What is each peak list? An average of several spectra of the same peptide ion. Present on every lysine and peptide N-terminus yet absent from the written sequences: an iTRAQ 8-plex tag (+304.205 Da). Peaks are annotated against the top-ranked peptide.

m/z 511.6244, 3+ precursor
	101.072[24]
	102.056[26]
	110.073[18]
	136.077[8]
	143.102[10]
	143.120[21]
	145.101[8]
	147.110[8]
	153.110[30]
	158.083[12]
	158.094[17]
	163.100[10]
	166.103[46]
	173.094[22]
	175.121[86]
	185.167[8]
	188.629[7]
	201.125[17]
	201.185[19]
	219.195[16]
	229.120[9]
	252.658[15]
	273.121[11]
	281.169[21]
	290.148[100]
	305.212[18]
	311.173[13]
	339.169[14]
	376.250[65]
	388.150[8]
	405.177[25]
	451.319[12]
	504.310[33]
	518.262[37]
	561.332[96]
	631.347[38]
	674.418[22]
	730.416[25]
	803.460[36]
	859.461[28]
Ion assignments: 175.121 -> y(1) +R, 290.148 -> y(2) +D, 405.177 -> y(3) +D, 518.262 -> y(4) +L, 631.347 -> y(5) +L, 730.416 -> y(6) +V, 859.461 -> y(7) +E, 376.250 -> b(1) +A, 504.310 -> b(2) +Q, 561.332 -> b(3) +G, 674.418 -> b(4) +I, 803.460 -> b(5) +E, 158.094 -> y(1)-17, 273.121 -> y(2)-17, 388.150 -> y(3)-17, 201.125 -> int. EV-28, 229.120 -> int. EV, 101.072 -> immonium Q, 102.056 -> immonium E, 305.212 -> intact tag
Likeliest peptide: AQGIEVLLDDR
Match confidence: high, 99%
Calculated mass: 1531.8513 Da
From protein: Proline--tRNA ligase (proS, P16659)

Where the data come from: Derived from Escherichia coli. Fragmentation | HCD.